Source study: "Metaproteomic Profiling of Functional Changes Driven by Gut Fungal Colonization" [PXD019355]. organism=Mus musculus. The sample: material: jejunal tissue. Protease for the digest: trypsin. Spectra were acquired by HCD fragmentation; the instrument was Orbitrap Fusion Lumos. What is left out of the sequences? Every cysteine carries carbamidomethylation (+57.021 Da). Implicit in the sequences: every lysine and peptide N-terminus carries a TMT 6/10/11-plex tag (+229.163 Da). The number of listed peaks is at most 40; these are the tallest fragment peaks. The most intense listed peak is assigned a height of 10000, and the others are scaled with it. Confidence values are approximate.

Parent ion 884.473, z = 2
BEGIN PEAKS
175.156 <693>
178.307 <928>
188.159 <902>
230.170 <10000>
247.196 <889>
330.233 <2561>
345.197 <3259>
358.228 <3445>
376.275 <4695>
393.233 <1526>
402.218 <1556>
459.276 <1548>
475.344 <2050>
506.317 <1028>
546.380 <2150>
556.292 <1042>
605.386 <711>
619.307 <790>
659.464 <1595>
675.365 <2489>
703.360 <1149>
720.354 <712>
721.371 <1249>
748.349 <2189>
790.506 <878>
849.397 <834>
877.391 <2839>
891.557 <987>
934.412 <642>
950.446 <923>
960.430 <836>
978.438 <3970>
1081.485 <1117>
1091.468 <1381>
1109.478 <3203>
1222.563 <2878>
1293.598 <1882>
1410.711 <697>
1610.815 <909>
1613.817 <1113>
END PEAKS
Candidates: {"QTCEETMLAVK": 0.99}
Formula: C69[13C]8H132N16[15N]2O24S2; Monoisotopic mass: 1766.9312 Da; Explained intensity: 73%; Bond coverage: 10 of 10; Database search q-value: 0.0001; From protein: Carboxypeptidase B (Cpb1, B2RS76); Species: Mus musculus; Neutral mass: 1766.931 Da; Order taken from the database: none
Peak annotations: cleaved tag 230.170, a1 330.233, b1 358.228, y1 376.275, b2 459.276, y2 475.344, y3 546.380, b3 619.307, y4 659.464, a4 720.354, b4 748.349, y5 790.506, a5 849.397, b5 877.391, y6 891.557, a6 950.446, b6-H2O 960.430, b6 978.438, a7 1081.485, b7-H2O 1091.468, b7 1109.478, b8 1222.563, b9 1293.598, y10 1410.711